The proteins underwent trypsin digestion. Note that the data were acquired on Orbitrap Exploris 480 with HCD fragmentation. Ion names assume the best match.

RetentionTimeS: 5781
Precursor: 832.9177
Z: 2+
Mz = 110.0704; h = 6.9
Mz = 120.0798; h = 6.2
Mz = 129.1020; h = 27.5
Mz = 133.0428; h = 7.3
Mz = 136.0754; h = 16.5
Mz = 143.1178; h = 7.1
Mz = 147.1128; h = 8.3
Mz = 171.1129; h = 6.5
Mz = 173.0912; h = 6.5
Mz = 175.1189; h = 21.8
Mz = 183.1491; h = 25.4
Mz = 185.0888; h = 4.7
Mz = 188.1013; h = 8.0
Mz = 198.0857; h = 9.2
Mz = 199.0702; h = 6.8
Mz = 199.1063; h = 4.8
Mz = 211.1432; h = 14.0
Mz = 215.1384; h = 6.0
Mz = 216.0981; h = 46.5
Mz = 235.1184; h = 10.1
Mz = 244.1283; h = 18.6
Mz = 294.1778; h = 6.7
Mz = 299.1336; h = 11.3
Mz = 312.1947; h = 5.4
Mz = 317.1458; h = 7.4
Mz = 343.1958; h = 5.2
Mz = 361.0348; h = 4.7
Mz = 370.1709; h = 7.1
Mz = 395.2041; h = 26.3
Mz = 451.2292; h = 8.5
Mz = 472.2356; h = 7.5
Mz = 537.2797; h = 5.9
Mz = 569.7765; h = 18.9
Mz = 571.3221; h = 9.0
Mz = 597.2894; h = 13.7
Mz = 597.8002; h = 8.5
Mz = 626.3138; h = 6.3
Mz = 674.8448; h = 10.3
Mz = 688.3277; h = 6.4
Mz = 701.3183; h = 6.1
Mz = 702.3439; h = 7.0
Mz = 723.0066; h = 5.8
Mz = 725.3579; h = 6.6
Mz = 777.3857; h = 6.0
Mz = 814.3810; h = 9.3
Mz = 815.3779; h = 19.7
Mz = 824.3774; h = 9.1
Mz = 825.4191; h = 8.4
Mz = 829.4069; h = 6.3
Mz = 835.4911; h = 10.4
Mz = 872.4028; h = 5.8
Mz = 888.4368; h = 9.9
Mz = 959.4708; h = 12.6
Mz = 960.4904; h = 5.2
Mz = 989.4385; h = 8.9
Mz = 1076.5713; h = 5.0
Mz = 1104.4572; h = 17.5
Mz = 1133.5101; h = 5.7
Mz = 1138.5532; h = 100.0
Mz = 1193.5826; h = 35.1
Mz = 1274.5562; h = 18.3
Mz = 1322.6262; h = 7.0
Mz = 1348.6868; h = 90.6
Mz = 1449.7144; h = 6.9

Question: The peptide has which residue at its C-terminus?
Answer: R, arginine.

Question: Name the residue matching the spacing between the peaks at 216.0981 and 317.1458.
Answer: gap=101.0477; residue=threonine (T); residue mass=101.0477

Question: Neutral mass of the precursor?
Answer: From (m/z − 1.00728) × 2 we get 1663.821 Da.

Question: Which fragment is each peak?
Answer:
mz,ion
175.1189,y1 +R
451.2292,y3 +FE
825.4191,y6 +QFV
1138.5532,y9 +PSE
569.7765,y9 2+
626.3138,y10 2+ +L
1348.6868,y11 +P
674.8448,y11 2+
1449.7144,y12 +T
725.3579,y12 2+
216.0981,b2 +NT
317.1458,b3 +T
198.0857,b2-H2O
199.0702,b2-NH3
299.1336,b3-H2O
188.1013,a2
171.1129,int. TP-CO
183.1491,int. PL-CO
199.1063,int. TP
211.1432,int. PL
688.3277,int. PSEQFV
120.0798,immonium F

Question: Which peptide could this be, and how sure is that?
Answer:
1. NTTPLPSEQFVFER	secure, 99%

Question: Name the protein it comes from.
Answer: Substrate-binding component of ABC transporter (pRL110053, Q1M6Y4, Rhizobium johnstonii), residues 259 to 272 (not unique: other genes encoding it, 11).

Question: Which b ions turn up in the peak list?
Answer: b2 and b3.

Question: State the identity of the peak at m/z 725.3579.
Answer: At m/z 725.3579: y12 2+, corresponding to the last 12 residues (TPLPSEQFVFER), charge 2+.